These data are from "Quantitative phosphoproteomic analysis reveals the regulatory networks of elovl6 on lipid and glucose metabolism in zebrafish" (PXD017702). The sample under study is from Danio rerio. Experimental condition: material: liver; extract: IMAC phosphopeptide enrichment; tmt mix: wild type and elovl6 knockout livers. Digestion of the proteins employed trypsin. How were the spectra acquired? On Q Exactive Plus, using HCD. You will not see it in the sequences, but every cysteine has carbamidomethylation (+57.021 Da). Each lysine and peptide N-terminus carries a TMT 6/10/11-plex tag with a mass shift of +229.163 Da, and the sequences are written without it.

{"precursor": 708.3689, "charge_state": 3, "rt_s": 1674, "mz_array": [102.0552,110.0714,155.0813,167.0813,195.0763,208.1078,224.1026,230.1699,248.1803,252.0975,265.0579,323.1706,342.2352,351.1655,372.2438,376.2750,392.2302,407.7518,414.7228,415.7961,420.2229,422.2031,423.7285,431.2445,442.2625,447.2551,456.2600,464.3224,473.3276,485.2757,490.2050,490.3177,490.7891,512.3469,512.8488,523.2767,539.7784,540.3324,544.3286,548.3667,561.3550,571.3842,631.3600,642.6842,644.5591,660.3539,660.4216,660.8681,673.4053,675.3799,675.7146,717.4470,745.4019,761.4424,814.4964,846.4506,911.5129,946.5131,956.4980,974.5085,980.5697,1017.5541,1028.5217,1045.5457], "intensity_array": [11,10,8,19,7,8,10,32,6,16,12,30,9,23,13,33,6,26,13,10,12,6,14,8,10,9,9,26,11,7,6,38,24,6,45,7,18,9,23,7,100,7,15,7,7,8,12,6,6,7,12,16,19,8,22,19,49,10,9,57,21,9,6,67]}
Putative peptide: NSLSNTQAPS[Phospho]PGVANK
Match confidence: almost certain
Next best: -
PTMs: phosphorylation on S10; Molecular formula: C81[13C]8H150N23[15N]2O32P; Calculated mass: 2122.0825 Da; Error: +1.1 ppm; Taxon: Danio rerio; Stretches of unproven order: N1-S2, P9-S10
Labelled peaks:
internal-PG: 155.0813
cleaved tag: 230.1699
internal-PS[Phospho]: 265.0579
y1: 376.2750
y6++: 407.7518
b2: 431.2445
y7-H3PO4++: 442.2625
y2: 490.3177
y8-H3PO4++: 490.7891
y8++: 539.7784
b3: 544.3286
y3: 561.3550
b4: 631.3600
y4: 660.4216
p-H3PO4+++: 675.7146
y5: 717.4470
b5: 745.4019
y6: 814.4964
b6: 846.4506
a7: 946.5131
b7-H2O: 956.4980
b7: 974.5085
y8-H3PO4: 980.5697
a8: 1017.5541
b8-NH3: 1028.5217
b8: 1045.5457